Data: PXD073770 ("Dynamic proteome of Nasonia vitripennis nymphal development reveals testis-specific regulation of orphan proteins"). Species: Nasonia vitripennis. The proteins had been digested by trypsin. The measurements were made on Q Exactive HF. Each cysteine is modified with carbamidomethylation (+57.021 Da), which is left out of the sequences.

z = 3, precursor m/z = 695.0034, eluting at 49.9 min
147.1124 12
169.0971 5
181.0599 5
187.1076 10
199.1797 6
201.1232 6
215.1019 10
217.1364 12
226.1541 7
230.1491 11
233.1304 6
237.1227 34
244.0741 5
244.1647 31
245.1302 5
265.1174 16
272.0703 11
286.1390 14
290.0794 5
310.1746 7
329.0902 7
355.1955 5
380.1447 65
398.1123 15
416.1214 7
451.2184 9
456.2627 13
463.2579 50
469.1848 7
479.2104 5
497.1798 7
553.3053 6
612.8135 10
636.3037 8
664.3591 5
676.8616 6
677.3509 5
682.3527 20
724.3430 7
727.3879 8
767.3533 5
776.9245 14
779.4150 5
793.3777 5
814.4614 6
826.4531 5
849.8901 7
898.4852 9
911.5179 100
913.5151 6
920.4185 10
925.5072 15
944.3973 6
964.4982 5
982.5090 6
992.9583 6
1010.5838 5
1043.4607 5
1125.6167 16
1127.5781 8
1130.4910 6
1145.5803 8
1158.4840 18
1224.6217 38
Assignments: 147.1124 (y1) | 244.1647 (y2) | 187.1076 (y3++) | 925.5072 (y8) | 463.2579 (y8++) | 724.3430 (y12++) | 849.8901 (y14++) | 215.1019 (b2) | 286.1390 (b3) | 636.3037 (b6) | 767.3533 (b7) | 1043.4607 (b9) | 1158.4840 (b10) | 920.4185 (b16++) | 226.1541 (y2-H2O) | 355.1955 (y3-H2O) | 1130.4910 (a10) | 553.3053 (int(PALRD)) | 682.3527 (int(PALRDE))
ID: VDAVNHMFEDPALRDEPK
Estimated confidence: almost certain
Mass error: +2.1 ppm; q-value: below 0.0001; Protein: alpha-glucosidase (A0A7M6URF2); Observed mass: 2081.988 Da; Residues whose order the peaks leave open: V1-D2, N5-H6, F8-E9, P11-D15